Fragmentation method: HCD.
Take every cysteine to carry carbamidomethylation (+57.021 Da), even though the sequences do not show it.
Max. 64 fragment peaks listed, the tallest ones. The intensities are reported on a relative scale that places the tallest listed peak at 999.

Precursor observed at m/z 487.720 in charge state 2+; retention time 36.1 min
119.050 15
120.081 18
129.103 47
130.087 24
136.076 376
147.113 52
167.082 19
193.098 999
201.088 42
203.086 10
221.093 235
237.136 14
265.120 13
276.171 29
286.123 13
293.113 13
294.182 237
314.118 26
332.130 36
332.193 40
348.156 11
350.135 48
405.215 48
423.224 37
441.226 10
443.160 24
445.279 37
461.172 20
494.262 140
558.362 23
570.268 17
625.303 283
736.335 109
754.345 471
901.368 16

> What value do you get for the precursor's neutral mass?
973.425 Da, from (m/z − 1.00728) × 2.

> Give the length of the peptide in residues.
Peptide length = 8 residues.

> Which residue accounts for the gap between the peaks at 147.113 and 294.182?
Spacing 147.069 -> phenylalanine (F), residue mass 147.068.

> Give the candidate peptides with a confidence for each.
GYEMAEFK
Posterior probability: 99%

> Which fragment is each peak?
120.081 F immonium, 129.103 y1-H2O+, 130.087 y1-NH3+, 136.076 Y immonium, 147.113 y1+, 193.098 a2+, 201.088 int(AE), 203.086 int(MA), 221.093 b2+, 265.120 int(YE-CO), 276.171 y2-H2O+, 293.113 int(YE), 294.182 y2+, 314.118 int(EMA-H2O), 332.130 int(EMA), 348.156 int(AEF), 350.135 b3+, 405.215 y3-H2O+, 423.224 y3+, 461.172 int(EMAE), 494.262 y4+, 625.303 y5+, 736.335 y6-H2O+, 754.345 y6+

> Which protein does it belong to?
mRNA turnover protein 4 homolog (MRTO4, Q9UKD2), residues 194 to 201.

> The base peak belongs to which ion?
The signal at m/z 193.098 is annotated a2+: the first 2 residues (GY), charge 1+, minus CO.

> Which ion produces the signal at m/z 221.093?
The annotation at m/z 221.093 is b2+, which stands for the first 2 residues (GY), charge 1+.

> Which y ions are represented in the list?
y1, y2, y3, y4, y5 and y6.